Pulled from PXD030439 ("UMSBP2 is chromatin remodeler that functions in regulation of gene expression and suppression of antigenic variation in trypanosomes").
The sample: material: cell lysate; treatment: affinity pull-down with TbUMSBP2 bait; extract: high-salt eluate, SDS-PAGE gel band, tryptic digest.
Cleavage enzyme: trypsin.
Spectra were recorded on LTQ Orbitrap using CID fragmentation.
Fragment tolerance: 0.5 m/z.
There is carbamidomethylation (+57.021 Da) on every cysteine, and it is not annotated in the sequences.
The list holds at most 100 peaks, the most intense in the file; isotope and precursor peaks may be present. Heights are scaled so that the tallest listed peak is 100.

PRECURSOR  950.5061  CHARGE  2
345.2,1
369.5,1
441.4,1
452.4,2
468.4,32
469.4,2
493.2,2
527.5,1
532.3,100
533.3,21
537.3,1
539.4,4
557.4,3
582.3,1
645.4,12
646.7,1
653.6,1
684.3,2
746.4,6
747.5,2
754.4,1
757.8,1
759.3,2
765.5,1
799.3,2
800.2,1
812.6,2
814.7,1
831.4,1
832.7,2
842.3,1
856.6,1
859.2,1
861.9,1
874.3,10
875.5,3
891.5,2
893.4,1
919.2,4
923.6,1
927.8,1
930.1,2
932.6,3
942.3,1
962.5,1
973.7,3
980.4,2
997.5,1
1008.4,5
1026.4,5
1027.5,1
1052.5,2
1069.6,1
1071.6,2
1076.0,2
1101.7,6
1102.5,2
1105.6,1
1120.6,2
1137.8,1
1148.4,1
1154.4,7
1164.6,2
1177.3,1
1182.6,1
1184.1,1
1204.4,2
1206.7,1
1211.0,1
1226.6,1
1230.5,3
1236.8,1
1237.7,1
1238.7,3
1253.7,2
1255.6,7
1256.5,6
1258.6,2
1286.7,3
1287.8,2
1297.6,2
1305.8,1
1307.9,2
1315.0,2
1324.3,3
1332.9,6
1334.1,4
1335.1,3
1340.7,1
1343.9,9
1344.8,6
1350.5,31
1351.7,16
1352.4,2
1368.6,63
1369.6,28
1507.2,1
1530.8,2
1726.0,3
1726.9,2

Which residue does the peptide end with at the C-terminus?
R (arginine).

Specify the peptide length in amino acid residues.
Its length is 18 residues.

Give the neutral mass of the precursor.
The m/z less the proton mass (1.00728), all multiplied by 2, is 1898.998 Da.

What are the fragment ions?
532.3 (y4), 533.3 (y4 M+1), 539.4 (b6-H2O), 557.4 (b6), 645.4 (y5), 746.4 (y6), 747.5 (y6 M+1), 799.3 (b9), 800.2 (b9 M+1), 874.3 (y7), 875.5 (y7 M+1), 973.7 (y8), 1008.4 (b11-H2O), 1026.4 (b11), 1027.5 (b11 M+1), 1101.7 (y9), 1154.4 (b12), 1238.7 (b13-NH3), 1255.6 (b13), 1256.5 (b13 M+1), 1286.7 (y11), 1287.8 (y11 M+1), 1343.9 (y12), 1344.8 (y12 M+1), 1368.6 (b14), 1369.6 (b14 M+1), 1726.0 (b17), 1726.9 (b17 M+1)

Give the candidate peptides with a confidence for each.
#1 LAADSVGGQQVQTIPM[+15.9949]IR	99%

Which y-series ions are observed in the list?
y4, y5, y6, y7, y8, y9, y11 and y12.

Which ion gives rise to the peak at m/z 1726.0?
m/z 1726.0 is assigned as b17, that is, the first 17 residues (LAADSVGGQQVQTIPMI), charge 1+.